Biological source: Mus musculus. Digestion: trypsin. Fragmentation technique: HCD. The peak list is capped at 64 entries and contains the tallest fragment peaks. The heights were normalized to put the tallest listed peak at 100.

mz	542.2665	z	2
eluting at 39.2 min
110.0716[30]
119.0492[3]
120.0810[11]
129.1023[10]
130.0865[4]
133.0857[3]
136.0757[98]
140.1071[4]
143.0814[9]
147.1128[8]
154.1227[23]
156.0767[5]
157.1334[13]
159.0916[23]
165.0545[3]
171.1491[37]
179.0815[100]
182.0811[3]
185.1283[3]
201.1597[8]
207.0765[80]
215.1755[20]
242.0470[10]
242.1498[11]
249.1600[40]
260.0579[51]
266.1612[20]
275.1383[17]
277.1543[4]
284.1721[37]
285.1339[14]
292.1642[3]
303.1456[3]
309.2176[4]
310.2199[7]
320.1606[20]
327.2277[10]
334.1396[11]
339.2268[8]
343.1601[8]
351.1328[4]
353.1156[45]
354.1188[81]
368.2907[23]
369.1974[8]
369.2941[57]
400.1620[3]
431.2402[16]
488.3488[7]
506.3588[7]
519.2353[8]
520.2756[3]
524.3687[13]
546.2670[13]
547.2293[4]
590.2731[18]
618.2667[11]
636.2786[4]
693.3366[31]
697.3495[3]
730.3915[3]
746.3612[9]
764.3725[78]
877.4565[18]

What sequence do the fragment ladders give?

The precursor sits at m/z 542.2665 with charge 2+, so the neutral mass is 1082.518 Da.

y ladder from the C-terminus, baseline water + proton = 19.018:
y1 147.1128: +128.0950 = K
y2 284.1721: +137.0593 = H
y3 431.2402: +147.0681 = F
y4 546.2670: +115.0268 = D
y5 693.3366: +147.0696 = F
y6 764.3725: +71.0359 = A
y7 877.4565: +113.0840 = L/I
Subtract the last y ion from the whole peptide (MH+): 206.07 = Y with the terminal +43.01

b series, read from the N-terminus, starting from a proton (1.007):
b1 207.0765: +206.0692 = Y with the terminal +43.01
b2 320.1606: +113.0841 = L/I

Sequence matched: (+43.01)-YIAFDFHK (theoretical mass 1082.519 Da). Note that the steps do not separate L from I.

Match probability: 85%
Ions assigned: 147.1128 = y1, 284.1721 = y2, 431.2402 = y3, 546.2670 = y4, 693.3366 = y5, 764.3725 = y6, 877.4565 = y7, 207.0765 = b1, 320.1606 = b2, 129.1023 = y1-H2O, 130.0865 = y1-NH3, 266.1612 = y2-H2O, 746.3612 = y6-H2O, 179.0815 = a1, 292.1642 = a2, 157.1334 = internal IA-CO, 185.1283 = internal IA, 285.1339 = internal FH, 334.1396 = internal AFD, 400.1620 = internal DFH, 547.2293 = internal FDFH, 110.0716 = Imm-H, 120.0810 = Imm-F, 136.0757 = Imm-Y